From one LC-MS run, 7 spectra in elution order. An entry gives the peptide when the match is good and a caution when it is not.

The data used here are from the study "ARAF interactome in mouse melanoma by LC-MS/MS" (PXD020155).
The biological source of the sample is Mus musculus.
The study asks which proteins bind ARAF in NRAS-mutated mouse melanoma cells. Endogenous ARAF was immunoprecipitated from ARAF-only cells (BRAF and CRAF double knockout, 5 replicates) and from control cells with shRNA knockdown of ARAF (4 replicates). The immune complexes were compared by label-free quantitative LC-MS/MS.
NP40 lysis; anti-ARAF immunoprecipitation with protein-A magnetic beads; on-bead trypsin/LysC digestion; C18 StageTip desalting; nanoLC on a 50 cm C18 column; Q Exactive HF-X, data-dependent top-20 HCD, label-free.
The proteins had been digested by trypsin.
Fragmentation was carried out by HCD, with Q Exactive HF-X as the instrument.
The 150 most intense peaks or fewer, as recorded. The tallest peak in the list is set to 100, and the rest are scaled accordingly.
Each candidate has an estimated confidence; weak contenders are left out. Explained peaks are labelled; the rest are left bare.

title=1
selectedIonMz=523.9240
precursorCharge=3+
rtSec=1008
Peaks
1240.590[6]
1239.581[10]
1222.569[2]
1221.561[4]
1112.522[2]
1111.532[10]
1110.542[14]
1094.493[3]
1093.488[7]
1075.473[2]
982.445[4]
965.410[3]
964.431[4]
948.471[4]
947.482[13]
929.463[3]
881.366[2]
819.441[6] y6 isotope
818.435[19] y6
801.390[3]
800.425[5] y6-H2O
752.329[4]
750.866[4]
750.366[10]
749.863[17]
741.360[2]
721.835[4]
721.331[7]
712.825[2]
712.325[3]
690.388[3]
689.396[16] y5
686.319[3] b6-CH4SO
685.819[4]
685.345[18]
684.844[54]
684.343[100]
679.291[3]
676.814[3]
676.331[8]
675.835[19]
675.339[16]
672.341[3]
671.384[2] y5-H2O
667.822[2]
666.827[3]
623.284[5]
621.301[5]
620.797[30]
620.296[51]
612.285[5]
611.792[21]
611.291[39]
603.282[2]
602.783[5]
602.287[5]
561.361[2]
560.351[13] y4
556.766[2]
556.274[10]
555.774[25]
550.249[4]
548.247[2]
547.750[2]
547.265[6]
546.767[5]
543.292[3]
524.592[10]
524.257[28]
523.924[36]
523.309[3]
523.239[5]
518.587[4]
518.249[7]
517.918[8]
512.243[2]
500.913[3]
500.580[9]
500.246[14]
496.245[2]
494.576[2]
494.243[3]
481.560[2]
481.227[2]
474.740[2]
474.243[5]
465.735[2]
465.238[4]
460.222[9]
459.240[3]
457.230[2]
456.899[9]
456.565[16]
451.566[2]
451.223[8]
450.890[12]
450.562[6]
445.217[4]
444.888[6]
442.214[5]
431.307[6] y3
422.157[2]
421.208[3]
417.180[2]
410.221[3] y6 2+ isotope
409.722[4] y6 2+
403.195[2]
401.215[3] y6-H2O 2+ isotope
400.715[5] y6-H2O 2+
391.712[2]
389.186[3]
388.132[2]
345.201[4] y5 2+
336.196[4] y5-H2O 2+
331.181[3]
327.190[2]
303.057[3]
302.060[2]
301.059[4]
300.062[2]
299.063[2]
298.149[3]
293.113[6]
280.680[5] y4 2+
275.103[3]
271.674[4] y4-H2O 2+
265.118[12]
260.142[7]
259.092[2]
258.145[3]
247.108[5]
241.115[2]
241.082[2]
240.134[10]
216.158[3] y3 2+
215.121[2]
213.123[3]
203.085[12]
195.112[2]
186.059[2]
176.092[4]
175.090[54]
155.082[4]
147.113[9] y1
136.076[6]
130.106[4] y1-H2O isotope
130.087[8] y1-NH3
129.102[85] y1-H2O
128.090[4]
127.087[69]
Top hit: QTIM[Oxidation]EMEEEKRK picked at isotope +2 [weak]; or QTIMEM[Oxidation]EEEKRK picked at isotope +2 [very weak]
Neutral mass: 1568.750 Da (M+2 peak)

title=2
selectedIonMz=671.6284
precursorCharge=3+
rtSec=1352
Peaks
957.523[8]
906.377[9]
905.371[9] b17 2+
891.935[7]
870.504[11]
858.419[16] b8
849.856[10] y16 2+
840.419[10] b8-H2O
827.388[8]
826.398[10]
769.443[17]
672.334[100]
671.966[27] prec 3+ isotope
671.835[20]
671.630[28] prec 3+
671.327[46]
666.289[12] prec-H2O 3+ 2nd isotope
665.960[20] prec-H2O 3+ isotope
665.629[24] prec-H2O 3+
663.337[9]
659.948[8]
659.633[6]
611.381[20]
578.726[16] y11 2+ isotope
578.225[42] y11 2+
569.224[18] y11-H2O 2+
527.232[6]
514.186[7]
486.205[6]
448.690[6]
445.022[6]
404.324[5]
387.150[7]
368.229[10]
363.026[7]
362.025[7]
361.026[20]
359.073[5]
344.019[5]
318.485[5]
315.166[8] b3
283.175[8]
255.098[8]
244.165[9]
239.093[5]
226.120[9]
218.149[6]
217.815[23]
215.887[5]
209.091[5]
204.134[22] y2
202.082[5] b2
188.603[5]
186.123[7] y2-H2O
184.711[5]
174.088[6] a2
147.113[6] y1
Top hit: NSLKGDKDPGEESEAVDGK, carrying a calcium ion in place of two protons (+37.947 Da) at an undetermined site [weak]
Neutral mass: 2011.863 Da

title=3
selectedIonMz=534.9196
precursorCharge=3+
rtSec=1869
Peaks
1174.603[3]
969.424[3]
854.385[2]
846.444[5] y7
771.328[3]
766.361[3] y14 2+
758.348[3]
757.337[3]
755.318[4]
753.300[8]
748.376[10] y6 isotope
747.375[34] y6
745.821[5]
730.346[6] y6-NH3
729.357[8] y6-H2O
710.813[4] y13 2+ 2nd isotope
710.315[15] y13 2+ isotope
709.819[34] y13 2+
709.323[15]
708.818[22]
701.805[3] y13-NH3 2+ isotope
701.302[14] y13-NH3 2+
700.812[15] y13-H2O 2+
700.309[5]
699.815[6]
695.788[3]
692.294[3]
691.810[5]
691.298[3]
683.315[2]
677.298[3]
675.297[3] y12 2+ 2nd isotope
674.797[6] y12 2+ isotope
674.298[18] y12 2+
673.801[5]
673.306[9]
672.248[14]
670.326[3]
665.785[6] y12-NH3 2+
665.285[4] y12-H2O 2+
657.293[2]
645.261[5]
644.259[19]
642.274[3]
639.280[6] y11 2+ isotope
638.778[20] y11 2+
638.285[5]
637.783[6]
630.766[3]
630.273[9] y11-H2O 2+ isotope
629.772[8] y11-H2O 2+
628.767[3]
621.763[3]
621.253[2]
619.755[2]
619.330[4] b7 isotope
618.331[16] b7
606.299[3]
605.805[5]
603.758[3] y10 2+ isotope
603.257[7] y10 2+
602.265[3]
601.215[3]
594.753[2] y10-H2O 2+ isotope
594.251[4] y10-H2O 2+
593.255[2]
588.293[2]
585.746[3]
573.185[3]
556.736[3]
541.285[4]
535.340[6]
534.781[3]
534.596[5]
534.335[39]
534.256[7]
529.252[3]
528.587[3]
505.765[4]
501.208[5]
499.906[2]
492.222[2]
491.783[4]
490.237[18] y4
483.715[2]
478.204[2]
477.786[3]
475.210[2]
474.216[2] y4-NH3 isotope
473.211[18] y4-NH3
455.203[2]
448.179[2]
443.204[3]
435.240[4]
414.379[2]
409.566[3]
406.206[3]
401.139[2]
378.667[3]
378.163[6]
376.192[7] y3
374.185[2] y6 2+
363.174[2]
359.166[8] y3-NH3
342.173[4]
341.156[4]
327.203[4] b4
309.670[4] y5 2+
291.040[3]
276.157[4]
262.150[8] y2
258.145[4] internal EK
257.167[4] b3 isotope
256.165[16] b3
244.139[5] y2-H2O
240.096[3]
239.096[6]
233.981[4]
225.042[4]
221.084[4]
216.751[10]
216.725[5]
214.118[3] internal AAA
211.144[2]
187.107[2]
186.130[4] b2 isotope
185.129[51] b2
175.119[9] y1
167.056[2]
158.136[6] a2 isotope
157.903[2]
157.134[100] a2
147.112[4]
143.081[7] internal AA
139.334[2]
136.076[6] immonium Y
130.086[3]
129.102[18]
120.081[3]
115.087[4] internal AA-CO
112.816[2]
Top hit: ALAAAGYDVEKNNSR plus an aluminium ion in place of three protons (+23.958 Da), site not determined [strong]
Neutral mass: 1601.737 Da

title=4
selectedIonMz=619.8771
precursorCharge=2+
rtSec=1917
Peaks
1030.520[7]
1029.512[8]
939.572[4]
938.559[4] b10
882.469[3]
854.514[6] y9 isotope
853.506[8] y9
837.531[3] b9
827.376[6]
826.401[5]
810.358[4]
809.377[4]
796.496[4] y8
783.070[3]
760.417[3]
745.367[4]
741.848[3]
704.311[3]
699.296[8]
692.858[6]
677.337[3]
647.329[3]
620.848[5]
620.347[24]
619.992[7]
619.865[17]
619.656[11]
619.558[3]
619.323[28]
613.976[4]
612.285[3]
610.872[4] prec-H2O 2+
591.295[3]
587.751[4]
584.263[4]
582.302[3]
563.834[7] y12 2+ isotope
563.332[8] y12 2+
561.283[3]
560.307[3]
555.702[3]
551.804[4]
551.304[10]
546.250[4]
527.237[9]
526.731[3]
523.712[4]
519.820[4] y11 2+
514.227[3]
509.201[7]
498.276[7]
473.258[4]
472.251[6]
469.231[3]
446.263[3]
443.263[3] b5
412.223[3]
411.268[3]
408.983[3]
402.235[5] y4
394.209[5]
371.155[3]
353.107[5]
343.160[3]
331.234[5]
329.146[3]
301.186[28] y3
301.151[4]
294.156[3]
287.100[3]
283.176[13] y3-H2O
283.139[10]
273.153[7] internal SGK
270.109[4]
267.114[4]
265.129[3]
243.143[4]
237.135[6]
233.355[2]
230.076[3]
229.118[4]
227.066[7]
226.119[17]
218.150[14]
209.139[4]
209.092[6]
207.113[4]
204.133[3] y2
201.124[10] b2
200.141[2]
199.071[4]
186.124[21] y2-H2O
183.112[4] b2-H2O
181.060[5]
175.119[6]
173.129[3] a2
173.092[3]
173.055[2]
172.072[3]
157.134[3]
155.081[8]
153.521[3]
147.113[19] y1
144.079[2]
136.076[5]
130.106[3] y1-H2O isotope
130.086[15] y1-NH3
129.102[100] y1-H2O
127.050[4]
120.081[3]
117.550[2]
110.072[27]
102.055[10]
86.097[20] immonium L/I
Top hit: ISGKGPILATPGK [very strong]
Elemental formula: C56H99N15O16; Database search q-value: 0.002; From protein: Treacle protein (Tcof1, O08784); Species: Mus musculus; Neutral mass: 1237.740 Da; Order not fixed by the main ion series: G3-K4, P6-A9

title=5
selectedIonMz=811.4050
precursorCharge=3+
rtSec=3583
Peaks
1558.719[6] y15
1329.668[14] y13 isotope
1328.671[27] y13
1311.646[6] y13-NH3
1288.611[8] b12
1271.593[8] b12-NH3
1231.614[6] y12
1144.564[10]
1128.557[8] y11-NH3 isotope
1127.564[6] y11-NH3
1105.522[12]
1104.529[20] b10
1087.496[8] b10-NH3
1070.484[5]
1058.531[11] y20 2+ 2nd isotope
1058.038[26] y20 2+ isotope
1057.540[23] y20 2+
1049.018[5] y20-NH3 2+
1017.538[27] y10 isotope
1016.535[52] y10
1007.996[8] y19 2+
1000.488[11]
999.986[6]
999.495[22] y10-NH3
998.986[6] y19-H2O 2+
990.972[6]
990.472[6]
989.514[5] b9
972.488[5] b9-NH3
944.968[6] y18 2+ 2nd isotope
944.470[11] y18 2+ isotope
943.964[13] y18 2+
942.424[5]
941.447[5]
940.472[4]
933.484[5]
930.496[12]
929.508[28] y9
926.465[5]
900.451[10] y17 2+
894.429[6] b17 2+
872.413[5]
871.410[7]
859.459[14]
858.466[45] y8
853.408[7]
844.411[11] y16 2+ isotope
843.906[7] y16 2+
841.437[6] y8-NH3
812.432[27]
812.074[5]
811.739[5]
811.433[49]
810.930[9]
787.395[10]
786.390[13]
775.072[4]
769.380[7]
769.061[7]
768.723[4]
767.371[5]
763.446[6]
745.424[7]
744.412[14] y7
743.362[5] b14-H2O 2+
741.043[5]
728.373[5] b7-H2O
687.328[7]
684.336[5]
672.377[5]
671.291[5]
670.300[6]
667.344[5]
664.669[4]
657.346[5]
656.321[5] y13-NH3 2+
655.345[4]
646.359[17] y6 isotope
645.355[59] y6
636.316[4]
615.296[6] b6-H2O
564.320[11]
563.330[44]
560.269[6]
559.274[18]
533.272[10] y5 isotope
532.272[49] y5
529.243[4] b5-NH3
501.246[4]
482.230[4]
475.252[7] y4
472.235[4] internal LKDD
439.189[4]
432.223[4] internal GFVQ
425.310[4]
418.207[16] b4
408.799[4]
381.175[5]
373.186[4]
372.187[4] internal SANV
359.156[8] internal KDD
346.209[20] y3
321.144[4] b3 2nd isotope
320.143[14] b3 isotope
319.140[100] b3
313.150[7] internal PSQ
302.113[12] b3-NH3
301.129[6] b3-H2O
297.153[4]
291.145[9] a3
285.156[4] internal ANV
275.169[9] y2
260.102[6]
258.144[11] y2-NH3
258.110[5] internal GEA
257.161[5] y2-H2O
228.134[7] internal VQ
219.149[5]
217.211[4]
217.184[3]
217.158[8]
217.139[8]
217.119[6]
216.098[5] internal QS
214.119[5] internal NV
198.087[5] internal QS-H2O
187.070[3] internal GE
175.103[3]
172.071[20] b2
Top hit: NGFVQSLKDDPSQSANVLGEAQK [moderate]
Neutral mass: 2431.193 Da

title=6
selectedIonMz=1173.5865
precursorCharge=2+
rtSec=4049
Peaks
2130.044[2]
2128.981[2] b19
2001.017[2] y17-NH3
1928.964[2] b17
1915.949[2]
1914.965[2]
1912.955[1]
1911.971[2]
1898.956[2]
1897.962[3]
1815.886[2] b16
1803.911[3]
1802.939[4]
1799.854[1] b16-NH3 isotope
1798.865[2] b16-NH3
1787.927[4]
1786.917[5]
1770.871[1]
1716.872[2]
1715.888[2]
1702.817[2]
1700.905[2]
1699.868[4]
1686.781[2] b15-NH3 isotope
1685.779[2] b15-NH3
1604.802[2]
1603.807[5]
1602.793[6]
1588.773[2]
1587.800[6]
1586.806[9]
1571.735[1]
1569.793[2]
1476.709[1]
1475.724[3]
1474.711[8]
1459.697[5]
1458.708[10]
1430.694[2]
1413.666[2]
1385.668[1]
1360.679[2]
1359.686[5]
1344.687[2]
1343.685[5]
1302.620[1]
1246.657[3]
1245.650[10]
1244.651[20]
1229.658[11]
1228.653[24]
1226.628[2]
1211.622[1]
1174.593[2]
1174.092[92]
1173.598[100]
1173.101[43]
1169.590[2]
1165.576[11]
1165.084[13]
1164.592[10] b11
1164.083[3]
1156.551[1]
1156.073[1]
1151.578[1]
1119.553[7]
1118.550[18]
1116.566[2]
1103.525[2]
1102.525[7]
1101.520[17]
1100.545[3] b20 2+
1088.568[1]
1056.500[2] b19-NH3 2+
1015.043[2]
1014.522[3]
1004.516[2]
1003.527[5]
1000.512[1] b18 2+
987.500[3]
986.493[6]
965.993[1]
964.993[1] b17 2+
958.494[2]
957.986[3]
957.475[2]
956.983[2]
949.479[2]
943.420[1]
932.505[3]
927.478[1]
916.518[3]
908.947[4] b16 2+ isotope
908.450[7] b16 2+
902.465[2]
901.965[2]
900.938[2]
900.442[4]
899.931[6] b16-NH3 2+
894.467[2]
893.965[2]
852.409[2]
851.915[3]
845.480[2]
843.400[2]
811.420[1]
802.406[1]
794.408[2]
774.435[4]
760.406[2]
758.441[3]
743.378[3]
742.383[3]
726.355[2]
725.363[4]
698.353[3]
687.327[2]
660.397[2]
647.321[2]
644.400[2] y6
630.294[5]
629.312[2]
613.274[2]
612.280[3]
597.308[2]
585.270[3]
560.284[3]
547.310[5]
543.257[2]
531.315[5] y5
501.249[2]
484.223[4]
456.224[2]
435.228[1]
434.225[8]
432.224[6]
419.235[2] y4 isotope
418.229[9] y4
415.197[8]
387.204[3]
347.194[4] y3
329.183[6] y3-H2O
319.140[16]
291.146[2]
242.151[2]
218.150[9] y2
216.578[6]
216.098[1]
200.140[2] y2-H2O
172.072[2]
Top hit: DGGVPLPESRREIEELLAEAK, carrying a calcium ion in place of two protons (+37.947 Da) at an undetermined site [weak]
Neutral mass: 2345.158 Da

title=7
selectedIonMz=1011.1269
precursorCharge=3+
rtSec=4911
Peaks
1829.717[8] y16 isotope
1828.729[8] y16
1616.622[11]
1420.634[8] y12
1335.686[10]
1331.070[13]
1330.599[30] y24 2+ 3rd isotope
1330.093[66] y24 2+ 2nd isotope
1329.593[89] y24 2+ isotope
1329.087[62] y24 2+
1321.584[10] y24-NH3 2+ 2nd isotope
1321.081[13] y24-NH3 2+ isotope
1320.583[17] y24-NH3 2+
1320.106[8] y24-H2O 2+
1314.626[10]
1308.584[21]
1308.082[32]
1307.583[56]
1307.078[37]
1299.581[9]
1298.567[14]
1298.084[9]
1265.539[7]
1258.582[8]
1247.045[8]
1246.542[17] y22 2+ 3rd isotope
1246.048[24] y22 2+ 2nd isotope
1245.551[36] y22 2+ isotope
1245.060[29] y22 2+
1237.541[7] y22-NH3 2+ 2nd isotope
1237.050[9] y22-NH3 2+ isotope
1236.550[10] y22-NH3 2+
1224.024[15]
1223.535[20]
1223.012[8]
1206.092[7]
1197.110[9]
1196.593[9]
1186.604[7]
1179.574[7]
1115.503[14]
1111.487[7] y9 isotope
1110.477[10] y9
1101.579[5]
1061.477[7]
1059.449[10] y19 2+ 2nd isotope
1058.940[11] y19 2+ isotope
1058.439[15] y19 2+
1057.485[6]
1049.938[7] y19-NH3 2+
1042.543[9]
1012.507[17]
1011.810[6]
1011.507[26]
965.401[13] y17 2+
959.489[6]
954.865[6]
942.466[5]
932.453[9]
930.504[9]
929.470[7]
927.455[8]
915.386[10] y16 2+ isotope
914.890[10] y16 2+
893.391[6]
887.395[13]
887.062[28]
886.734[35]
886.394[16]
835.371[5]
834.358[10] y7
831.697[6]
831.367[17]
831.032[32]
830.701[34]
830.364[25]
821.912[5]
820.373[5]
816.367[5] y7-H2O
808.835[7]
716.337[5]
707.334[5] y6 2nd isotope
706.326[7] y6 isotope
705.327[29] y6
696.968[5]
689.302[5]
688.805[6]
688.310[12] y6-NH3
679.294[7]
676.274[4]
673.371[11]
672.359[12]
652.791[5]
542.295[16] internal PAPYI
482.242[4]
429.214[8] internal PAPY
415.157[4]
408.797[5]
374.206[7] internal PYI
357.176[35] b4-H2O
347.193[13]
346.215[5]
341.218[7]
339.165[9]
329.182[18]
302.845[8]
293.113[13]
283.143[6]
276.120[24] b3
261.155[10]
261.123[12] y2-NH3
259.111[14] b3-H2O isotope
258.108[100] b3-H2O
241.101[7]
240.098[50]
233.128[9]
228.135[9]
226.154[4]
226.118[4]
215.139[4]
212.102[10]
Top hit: STSVPAPYISVTPDASPNVFEEPESNMK with a potassium ion in place of a proton (+37.956 Da); the site is not settled [weak]
Neutral mass: 3030.359 Da